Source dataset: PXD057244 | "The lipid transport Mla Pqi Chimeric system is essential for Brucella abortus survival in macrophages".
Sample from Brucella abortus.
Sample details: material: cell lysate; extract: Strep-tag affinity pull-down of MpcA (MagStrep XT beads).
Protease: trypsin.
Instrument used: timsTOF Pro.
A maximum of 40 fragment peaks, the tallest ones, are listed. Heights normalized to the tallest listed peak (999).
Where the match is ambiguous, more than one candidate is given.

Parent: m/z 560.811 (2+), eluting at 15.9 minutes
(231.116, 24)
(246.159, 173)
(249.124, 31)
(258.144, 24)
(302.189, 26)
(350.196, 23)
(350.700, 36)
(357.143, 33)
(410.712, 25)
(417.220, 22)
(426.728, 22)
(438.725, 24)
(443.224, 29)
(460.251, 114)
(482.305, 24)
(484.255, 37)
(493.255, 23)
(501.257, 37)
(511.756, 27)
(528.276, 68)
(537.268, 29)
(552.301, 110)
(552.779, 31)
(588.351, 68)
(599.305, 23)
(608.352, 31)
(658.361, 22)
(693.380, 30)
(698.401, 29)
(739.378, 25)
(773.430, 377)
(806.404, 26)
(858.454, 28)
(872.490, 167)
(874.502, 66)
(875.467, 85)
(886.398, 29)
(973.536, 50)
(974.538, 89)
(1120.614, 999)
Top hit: FTVGQKVDAR
ID confidence: 99%
Close rivals: nothing close
Chemical formula: C49H81N15O15
Monoisotopic mass: 1119.6037 Da
Cleavages seen: 6 of 9
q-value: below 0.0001
Order not fixed by the main ion series: G4-Q5, V7-D8, A9-R10
Peak assignments:
| m/z | ion |
|---|---|
| 231.116 | b2-H2O |
| 246.159 | y2 |
| 249.124 | b2 |
| 258.144 | int(TVG) |
| 350.196 | y6-NH3 2+ |
| 443.224 | y4-NH3 |
| 460.251 | y4 |
| 552.301 | p-NH3 2+ |
| 588.351 | y5 |
| 698.401 | y6-H2O |
| 773.430 | y7 |
| 872.490 | y8 |
| 875.467 | b8 |
| 973.536 | y9 |
| 1120.614 | p |